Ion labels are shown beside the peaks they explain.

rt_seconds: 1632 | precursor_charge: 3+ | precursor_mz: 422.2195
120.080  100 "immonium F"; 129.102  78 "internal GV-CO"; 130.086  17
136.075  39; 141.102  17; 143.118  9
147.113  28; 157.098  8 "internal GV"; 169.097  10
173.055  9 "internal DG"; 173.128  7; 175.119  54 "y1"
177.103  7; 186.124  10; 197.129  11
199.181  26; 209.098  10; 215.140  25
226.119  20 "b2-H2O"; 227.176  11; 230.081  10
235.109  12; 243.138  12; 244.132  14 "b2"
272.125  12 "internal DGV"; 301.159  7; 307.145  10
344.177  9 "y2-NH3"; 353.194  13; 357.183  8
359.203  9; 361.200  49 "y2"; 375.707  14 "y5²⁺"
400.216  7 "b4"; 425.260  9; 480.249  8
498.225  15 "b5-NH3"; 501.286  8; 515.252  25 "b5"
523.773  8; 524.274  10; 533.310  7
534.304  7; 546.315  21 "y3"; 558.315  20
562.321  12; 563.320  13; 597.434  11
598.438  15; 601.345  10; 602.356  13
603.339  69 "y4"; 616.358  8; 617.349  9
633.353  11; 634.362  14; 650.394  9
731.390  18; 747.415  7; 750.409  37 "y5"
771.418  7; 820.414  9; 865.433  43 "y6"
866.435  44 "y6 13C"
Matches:
1. KDGVDFGK[Carbamidomethyl]WR: fairly confident
Modifications: carbamidomethylation on K8
Species: Mus musculus

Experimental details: Derived from Mus musculus. Experimental condition: material: liver; extract: carbamyl-lysine peptide immunoenrichment. The digesting enzyme was trypsin. Acquired on Orbitrap Fusion Lumos with HCD.